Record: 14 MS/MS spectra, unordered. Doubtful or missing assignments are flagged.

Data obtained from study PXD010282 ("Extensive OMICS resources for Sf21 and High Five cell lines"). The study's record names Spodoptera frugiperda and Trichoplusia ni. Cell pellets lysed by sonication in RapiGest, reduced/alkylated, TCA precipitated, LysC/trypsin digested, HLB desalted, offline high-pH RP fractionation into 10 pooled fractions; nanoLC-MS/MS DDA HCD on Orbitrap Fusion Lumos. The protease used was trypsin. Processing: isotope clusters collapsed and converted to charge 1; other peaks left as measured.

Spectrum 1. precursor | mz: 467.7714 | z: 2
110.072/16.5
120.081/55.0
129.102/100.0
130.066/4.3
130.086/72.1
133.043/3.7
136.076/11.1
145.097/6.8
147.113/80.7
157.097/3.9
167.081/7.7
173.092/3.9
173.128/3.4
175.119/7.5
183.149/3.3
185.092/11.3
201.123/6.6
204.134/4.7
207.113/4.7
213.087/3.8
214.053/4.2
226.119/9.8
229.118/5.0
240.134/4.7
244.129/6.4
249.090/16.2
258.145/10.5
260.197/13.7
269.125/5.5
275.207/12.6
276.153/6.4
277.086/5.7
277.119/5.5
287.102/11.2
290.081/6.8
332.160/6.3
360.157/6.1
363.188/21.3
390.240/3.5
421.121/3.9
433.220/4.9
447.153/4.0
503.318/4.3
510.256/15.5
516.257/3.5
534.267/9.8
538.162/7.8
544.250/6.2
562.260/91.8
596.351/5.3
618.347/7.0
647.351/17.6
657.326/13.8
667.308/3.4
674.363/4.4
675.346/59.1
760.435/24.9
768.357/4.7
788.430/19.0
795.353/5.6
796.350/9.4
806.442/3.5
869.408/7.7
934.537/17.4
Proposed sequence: ERFEILK (weak); else RFEELLK (very weak)
Assignments (top candidate):
- F immonium, 120.081
- y1-H2O, 129.102
- y1-NH3, 130.086
- y1, 147.113
- y2, 260.197
- b2-NH3, 269.125
- int FE, 277.119
- b3, 433.220
- a4, 534.267
- b4-H2O, 544.250
- b4, 562.260
- a5, 647.351
- b5, 675.346
- a6, 760.435
- b6, 788.430
- precursor, 934.537

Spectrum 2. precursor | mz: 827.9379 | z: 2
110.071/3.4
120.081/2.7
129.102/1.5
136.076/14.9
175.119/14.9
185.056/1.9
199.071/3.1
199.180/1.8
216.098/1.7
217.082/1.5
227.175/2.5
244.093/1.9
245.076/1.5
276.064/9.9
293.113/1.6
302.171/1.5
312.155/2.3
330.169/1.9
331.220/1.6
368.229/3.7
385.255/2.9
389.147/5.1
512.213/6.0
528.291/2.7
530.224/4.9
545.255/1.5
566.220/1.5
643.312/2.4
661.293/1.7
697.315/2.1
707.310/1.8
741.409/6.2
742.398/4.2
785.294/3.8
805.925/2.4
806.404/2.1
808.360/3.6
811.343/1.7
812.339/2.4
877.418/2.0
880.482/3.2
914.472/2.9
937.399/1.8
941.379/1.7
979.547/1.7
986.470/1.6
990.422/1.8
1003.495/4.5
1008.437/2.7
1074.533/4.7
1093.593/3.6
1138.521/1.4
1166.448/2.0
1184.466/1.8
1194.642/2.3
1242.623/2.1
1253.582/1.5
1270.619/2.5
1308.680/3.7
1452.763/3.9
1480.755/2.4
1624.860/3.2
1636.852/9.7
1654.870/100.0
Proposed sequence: (+42.01)-SSLNTNVRPQMPLR (strong)
PTMs: acetylation on the N-terminus; Precursor mass error: -0.5 ppm; Intensity explained: 56%; Protein match: Cullin-1 (LOC118279685, A0A9R0E4L5); Species: Spodoptera frugiperda
Assignments:
- y1, 175.119
- b2-H2O, 199.071
- b2, 217.082
- a3, 302.171
- b3-H2O, 312.155
- b3, 330.169
- y3-NH3, 368.229
- y3, 385.255
- b5, 545.255
- y6, 741.409
- y7-NH3, 880.482
- b8, 914.472
- y8-NH3, 979.547
- y9-NH3, 1093.593
- y10-NH3, 1194.642
- a11, 1242.623
- b11-NH3, 1253.582
- b11, 1270.619
- y11-NH3, 1308.680
- a13, 1452.763
- b13, 1480.755
- precursor, 1654.870

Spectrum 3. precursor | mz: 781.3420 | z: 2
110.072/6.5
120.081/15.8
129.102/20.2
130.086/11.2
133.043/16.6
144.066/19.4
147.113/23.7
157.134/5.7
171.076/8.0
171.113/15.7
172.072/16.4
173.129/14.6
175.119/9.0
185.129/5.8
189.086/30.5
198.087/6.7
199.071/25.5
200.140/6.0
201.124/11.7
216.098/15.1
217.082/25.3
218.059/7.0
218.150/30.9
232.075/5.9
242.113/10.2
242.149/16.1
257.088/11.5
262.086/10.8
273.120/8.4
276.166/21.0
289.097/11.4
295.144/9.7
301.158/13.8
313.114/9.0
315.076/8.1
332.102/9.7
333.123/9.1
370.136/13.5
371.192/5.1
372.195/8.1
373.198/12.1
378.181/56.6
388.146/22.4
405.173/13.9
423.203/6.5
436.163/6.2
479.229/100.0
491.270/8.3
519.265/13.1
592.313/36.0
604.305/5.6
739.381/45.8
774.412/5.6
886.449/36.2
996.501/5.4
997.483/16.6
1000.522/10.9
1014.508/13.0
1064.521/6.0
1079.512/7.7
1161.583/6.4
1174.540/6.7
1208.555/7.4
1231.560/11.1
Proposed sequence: DTNGC(+57.02)QFFITC(+57.02)AK (very strong)
PTMs: carbamidomethylation on C5 and carbamidomethylation on C11; Precursor mass error: -0.4 ppm; Intensity explained: 72%
Assignments:
- F immonium, 120.081
- y1-H2O, 129.102
- y1-NH3, 130.086
- C(cam) immonium, 133.043
- y1, 147.113
- int NG, 172.072
- a2, 189.086
- int TN-H2O, 198.087
- b2-H2O, 199.071
- y2-H2O, 200.140
- y2-NH3, 201.124
- int TN, 216.098
- b2, 217.082
- int GC(+57.02), 218.059
- y2, 218.150
- int C(+57.02)A, 232.075
- int TC(+57.02), 262.086
- int TNG, 273.120
- int C(+57.02)Q, 289.097
- int FF, 295.144
- b3-H2O, 313.114
- int NGC(+57.02), 332.102
- int TC(+57.02)A, 333.123
- b4-H2O, 370.136
- y3, 378.181
- b4, 388.146
- int QFF, 423.203
- int C(+57.02)QF, 436.163
- y4, 479.229
- y5, 592.313
- y6, 739.381
- y7, 886.449
- y8-H2O, 996.501
- y8-NH3, 997.483
- y8, 1014.508
- y9, 1174.540
- y10, 1231.560

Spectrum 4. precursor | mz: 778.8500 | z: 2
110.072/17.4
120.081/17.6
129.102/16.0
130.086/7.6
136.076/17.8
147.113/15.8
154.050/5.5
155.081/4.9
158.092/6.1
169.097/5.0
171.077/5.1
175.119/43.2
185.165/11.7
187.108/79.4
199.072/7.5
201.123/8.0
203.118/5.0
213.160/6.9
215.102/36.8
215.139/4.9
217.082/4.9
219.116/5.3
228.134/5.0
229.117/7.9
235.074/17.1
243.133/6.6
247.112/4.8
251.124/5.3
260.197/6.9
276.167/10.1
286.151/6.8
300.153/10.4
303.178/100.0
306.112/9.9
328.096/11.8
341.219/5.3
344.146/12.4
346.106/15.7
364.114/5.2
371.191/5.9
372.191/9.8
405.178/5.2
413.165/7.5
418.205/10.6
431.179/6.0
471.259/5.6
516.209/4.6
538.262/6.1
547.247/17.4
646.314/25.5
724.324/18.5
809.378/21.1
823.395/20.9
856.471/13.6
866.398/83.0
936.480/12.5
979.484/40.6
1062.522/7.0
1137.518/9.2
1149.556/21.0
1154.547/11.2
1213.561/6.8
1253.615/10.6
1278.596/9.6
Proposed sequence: DVESM(+15.99)LGYVEDQR (very strong)
PTMs: oxidation on M5; Precursor mass error: +1.9 ppm; Intensity explained: 63%
Assignments:
- Y immonium, 136.076
- y1-NH3, 158.092
- y1, 175.119
- a2, 187.108
- int ES-H2O, 199.072
- int VE-CO, 201.123
- b2, 215.102
- int ES, 217.082
- int VE, 229.117
- int SM(+15.99), 235.074
- y2-NH3, 286.151
- y2, 303.178
- b3, 344.146
- int SM(+15.99)LG, 405.178
- b4-H2O, 413.165
- y3, 418.205
- b4, 431.179
- y4, 547.247
- y5, 646.314
- y6, 809.378
- y7, 866.398
- y8, 979.484
- y9-CH4SO, 1062.522
- y10-CH4SO, 1149.556
- y10, 1213.561
- y11-CH4SO, 1278.596

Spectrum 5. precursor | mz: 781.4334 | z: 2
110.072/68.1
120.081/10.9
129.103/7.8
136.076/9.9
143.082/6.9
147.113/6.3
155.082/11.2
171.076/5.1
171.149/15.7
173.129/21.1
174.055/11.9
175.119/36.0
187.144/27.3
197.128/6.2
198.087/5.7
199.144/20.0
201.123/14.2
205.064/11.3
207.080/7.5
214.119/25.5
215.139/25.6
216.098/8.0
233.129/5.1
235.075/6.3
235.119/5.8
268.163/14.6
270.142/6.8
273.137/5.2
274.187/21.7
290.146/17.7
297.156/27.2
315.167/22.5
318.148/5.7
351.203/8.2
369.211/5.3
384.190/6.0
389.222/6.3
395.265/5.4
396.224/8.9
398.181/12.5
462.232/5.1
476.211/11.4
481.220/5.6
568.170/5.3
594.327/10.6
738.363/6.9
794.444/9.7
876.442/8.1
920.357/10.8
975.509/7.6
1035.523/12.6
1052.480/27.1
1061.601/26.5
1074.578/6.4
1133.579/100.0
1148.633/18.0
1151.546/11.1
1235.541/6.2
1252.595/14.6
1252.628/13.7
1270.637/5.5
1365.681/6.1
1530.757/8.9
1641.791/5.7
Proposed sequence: VNTVSPGITVSNFVK (very strong)
PTMs: none; Precursor mass error: +0.7 ppm; Intensity explained: 19%
Assignments:
- F immonium, 120.081
- y1-H2O, 129.103
- y1, 147.113
- b2, 214.119
- b3-H2O, 297.156
- b3, 315.167
- b4-H2O, 396.224
- y5, 594.327
- y7, 794.444
- y10, 1061.601
- y11, 1148.633

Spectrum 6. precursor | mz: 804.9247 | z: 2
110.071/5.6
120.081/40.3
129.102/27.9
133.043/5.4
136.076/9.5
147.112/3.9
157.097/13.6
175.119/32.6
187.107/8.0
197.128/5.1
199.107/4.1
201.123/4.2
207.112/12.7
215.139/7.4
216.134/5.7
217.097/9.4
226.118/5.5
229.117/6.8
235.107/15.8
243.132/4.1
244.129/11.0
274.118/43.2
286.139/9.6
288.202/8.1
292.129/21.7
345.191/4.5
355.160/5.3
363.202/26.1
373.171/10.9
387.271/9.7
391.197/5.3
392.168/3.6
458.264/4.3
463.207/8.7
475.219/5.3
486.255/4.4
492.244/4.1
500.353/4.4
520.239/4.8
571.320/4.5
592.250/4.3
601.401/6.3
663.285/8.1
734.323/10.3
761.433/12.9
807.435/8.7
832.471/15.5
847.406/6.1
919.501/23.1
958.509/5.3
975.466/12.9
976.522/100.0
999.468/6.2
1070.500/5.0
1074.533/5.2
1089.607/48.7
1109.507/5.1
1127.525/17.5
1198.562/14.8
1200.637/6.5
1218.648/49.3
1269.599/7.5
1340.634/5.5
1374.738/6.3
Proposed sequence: FSGVELGSAC(+57.02)TIVIR (very strong)
PTMs: carbamidomethylation on C10; Precursor mass error: +0.4 ppm; Intensity explained: 76%; Protein match: T-complex protein 1 subunit beta (LOC118263692, A0A9R0CWS6); Species: Spodoptera frugiperda
Assignments:
- F immonium, 120.081
- int GV-CO, 129.102
- C(cam) immonium, 133.043
- int GV, 157.097
- y1, 175.119
- int TI-H2O, 197.128
- int VE-CO, 201.123
- a2, 207.112
- int TI, 215.139
- b2-H2O, 217.097
- int SGV-H2O, 226.118
- int VE, 229.117
- b2, 235.107
- int EL, 243.132
- int SGV, 244.129
- b3-H2O, 274.118
- int GVE, 286.139
- y2, 288.202
- b3, 292.129
- a4, 363.202
- int SGVE, 373.171
- y3, 387.271
- b4, 391.197
- a5, 492.244
- y4, 500.353
- b5, 520.239
- y5, 601.401
- y6, 761.433
- y7, 832.471
- y8, 919.501
- y9-H2O, 958.509
- y9, 976.522
- y10, 1089.607
- y11-H2O, 1200.637
- y11, 1218.648
- y13, 1374.738

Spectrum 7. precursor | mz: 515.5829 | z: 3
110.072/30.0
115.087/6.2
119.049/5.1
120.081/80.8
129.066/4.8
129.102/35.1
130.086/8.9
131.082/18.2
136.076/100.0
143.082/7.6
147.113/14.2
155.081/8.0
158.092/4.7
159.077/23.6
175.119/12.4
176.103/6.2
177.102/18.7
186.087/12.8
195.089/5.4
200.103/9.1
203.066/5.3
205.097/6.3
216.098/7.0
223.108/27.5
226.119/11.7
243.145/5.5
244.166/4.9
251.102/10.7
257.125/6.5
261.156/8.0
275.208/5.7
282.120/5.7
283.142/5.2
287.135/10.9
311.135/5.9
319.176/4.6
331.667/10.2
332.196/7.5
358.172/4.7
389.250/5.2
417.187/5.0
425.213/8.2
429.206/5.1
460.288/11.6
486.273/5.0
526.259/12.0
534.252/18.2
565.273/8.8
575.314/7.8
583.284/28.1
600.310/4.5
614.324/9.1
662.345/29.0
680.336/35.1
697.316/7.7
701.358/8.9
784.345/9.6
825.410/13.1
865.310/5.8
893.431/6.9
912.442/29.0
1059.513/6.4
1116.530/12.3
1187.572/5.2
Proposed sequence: unknown

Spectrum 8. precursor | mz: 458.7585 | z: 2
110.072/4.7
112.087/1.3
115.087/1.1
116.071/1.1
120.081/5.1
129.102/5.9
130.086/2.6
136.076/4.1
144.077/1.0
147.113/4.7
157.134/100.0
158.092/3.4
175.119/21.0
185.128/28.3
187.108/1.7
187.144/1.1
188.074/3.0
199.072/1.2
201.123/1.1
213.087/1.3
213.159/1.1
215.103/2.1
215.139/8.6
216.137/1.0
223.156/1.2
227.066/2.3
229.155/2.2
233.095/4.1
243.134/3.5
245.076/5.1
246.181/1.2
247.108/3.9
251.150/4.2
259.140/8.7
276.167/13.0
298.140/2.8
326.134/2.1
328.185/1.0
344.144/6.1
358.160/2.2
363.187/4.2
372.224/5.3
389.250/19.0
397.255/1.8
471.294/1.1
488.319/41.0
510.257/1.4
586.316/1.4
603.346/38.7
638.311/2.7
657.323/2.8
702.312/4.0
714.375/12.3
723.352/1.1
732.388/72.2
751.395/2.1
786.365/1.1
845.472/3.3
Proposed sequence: ALEDVLTR (very strong)
PTMs: none; Precursor mass error: -0.1 ppm; Intensity explained: 84%
Assignments:
- R-NH3 immonium, 112.087
- a2, 157.134
- y1-NH3, 158.092
- y1, 175.119
- b2, 185.128
- int DV-CO, 187.108
- int LT-CO, 187.144
- int VL, 213.159
- int DV, 215.103
- int LT, 215.139
- int ED-H2O, 227.066
- int LE, 243.134
- int ED, 245.076
- y2-NH3, 259.140
- y2, 276.167
- int EDV-H2O, 326.134
- int DVL, 328.185
- int EDV, 344.144
- int LED, 358.160
- y3-NH3, 372.224
- y3, 389.250
- y4-NH3, 471.294
- y4, 488.319
- b5-H2O, 510.257
- y5-NH3, 586.316
- y5, 603.346
- y6-H2O, 714.375
- y6, 732.388
- y7, 845.472

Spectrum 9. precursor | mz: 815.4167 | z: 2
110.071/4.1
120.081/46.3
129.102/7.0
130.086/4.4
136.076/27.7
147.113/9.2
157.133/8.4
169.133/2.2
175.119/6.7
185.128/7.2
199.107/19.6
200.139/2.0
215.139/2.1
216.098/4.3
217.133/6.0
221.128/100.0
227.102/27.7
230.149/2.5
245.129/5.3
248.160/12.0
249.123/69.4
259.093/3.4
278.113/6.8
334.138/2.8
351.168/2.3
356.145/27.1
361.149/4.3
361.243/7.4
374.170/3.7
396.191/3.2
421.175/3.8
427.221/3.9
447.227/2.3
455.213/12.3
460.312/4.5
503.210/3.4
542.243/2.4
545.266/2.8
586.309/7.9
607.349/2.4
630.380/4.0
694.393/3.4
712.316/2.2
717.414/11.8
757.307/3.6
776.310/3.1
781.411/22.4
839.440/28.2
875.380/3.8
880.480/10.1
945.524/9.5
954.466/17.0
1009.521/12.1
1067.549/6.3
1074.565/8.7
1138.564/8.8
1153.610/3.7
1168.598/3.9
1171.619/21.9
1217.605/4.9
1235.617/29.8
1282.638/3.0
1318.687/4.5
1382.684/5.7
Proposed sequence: ALYNTIDGPVTYFR (very strong)
PTMs: none; Precursor mass error: -0.6 ppm; Intensity explained: 22%; Protein match: NADH dehydrogenase [ubiquinone] 1 beta subcomplex subunit 10 (LOC118263952, A0A2H1WLI3); Species: Spodoptera frugiperda
Assignments:
- F immonium, 120.081
- Y immonium, 136.076
- a2, 157.133
- y1, 175.119
- b2, 185.128
- b5-H2O, 545.266
- y7, 839.440
- y8, 954.466
- y9, 1067.549
- y10, 1168.598
- y11, 1282.638

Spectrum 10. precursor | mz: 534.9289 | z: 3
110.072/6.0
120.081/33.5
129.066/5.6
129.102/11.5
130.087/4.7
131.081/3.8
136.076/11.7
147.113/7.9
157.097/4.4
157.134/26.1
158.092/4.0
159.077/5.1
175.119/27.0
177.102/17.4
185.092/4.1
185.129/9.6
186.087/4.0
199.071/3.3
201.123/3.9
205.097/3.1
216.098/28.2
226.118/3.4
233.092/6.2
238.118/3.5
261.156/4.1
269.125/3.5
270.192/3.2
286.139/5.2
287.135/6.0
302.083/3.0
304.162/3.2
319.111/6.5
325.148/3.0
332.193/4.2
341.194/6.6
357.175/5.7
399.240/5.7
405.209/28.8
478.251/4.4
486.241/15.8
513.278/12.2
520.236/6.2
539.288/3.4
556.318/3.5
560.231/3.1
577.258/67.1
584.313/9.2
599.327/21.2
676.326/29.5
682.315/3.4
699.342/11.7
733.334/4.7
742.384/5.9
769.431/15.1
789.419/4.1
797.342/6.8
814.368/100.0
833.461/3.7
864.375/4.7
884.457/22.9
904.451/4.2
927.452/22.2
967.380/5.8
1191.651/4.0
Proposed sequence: RLENADDLVGDTER (very strong)
PTMs: none; Precursor mass error: +0.2 ppm; Intensity explained: 52%
Assignments:
- int VG-CO, 129.102
- int VG, 157.097
- y1-NH3, 158.092
- y1, 175.119
- int NA, 186.087
- b2, 270.192
- y2-NH3, 287.135
- y2, 304.162
- int LEN, 357.175
- y3, 405.209
- b4, 513.278
- y4, 520.236
- a5, 556.318
- y5-NH3, 560.231
- y5, 577.258
- b5, 584.313
- y6, 676.326
- b6-NH3, 682.315
- b6, 699.342
- b7-NH3, 797.342
- b7, 814.368
- b8, 927.452

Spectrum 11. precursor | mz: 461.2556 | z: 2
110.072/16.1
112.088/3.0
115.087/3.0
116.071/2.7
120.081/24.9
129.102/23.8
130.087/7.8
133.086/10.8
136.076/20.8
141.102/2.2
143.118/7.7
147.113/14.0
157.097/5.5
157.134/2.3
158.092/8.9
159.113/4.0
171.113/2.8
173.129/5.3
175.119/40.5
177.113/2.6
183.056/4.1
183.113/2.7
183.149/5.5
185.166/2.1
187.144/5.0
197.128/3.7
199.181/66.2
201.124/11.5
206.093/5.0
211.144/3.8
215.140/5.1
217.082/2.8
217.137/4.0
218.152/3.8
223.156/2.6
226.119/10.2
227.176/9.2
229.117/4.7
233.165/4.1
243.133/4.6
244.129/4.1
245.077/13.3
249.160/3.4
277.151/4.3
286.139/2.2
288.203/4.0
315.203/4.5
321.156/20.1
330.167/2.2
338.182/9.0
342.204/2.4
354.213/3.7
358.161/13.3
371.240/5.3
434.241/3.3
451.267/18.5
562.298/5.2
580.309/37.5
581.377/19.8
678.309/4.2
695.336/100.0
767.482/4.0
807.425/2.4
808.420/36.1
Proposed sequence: LLDEIYR (very strong)
PTMs: none; Precursor mass error: -0.1 ppm; Intensity explained: 64%
Assignments:
- R-NH3 immonium, 112.088
- Y immonium, 136.076
- y1-NH3, 158.092
- y1, 175.119
- a2, 199.181
- int LD-CO, 201.124
- int EI-CO, 215.140
- int DE-CO, 217.082
- b2, 227.176
- int LD, 229.117
- int EI, 243.133
- int DE, 245.077
- y2-NH3, 321.156
- y2, 338.182
- b3, 342.204
- int LDE, 358.161
- y3-NH3, 434.241
- y3, 451.267
- y4-H2O, 562.298
- y4, 580.309
- y5-NH3, 678.309
- y5, 695.336
- y6, 808.420

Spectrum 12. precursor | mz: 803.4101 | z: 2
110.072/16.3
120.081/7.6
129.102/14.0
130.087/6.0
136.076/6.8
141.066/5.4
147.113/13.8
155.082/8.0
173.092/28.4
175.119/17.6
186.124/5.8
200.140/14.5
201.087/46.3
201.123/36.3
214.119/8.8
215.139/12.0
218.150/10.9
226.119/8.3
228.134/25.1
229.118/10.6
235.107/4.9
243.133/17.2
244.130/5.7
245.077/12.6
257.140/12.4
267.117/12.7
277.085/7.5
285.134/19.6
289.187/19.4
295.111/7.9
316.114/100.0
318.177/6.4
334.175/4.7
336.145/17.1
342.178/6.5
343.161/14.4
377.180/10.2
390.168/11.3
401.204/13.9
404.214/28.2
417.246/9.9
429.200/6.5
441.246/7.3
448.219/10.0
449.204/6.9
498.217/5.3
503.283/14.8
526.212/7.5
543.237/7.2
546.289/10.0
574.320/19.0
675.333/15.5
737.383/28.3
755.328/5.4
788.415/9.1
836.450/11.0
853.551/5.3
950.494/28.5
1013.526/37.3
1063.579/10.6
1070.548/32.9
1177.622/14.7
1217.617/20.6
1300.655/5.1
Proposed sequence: AEDININVYAVDAAK (very strong)
PTMs: none; Precursor mass error: +0.7 ppm; Intensity explained: 64%; Protein match: Protein disulfide-isomerase A5 isoform X1 (LOC118263327, A0A9R0EGA2); Species: Spodoptera frugiperda
Assignments:
- y1-H2O, 129.102
- y1-NH3, 130.087
- Y immonium, 136.076
- y1, 147.113
- a2, 173.092
- int NV-CO, 186.124
- y2-H2O, 200.140
- b2, 201.087
- y2-NH3, 201.123
- int NV, 214.119
- y2, 218.150
- int IN, 228.134
- int DI, 229.118
- int YA, 235.107
- int ED, 245.077
- y3, 289.187
- b3, 316.114
- int VYA, 334.175
- int NIN, 342.178
- int DIN, 343.161
- int NVY, 377.180
- a4, 401.204
- y4, 404.214
- b4, 429.200
- int NINV, 441.246
- int NVYA, 448.219
- int YAVD, 449.204
- y5, 503.283
- b5-NH3, 526.212
- b5, 543.237
- y6, 574.320
- y7, 737.383
- y8, 836.450
- y9, 950.494
- y10, 1063.579
- y11, 1177.622

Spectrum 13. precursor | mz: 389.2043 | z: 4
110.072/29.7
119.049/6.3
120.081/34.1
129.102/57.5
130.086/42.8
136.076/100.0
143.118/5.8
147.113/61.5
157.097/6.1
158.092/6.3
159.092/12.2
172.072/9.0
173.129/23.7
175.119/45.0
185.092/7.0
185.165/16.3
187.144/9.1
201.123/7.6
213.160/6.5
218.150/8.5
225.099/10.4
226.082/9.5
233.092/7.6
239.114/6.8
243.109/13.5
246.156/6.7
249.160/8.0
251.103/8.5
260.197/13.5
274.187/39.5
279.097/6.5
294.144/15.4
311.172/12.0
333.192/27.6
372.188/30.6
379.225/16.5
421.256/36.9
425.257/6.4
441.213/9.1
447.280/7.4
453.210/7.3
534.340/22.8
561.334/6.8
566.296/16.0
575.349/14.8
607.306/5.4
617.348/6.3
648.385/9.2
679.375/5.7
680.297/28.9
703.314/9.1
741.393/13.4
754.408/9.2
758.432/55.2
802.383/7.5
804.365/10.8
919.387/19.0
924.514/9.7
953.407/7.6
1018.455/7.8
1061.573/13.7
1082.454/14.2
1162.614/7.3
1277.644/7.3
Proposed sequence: LYDTHGLHEEVIK (very strong)
PTMs: none; Precursor mass error: -0.3 ppm; Intensity explained: 33%
Assignments:
- H immonium, 110.072
- y1-H2O, 129.102
- y1-NH3, 130.086
- Y immonium, 136.076
- y1, 147.113
- a2, 249.160
- y2, 260.197
- y5, 617.348
- y6, 754.408
- y8, 924.514
- y9, 1061.573
- y10, 1162.614
- y11, 1277.644

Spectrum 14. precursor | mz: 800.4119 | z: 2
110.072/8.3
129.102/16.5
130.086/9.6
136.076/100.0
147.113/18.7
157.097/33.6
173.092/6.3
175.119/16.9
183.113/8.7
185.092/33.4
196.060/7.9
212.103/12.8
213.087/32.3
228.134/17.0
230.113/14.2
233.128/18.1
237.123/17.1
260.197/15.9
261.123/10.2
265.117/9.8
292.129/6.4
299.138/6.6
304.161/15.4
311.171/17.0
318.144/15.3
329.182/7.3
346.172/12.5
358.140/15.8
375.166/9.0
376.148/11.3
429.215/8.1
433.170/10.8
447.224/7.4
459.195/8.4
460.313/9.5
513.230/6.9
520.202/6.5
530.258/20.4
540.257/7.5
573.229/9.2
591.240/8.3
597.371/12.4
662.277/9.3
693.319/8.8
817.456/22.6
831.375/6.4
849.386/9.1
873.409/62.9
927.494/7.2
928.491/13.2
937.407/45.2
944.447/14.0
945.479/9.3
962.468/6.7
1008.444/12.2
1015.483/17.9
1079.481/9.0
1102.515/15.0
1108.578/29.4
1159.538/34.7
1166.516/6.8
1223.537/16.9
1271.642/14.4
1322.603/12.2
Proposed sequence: VGATYYQGYHTVLK (very strong)
PTMs: none; Precursor mass error: -0.0 ppm; Intensity explained: 39%
Assignments:
- H immonium, 110.072
- a2, 129.102
- y1-NH3, 130.086
- Y immonium, 136.076
- y1, 147.113
- b2, 157.097
- int GAT-H2O, 212.103
- b3, 228.134
- int GAT, 230.113
- y2, 260.197
- b4-H2O, 311.171
- b4, 329.182
- int GYHT, 459.195
- y4, 460.313
- y5, 597.371
- y7, 817.456
- y8-NH3, 928.491
- y9, 1108.578
- b11-H2O, 1223.537
- y10, 1271.642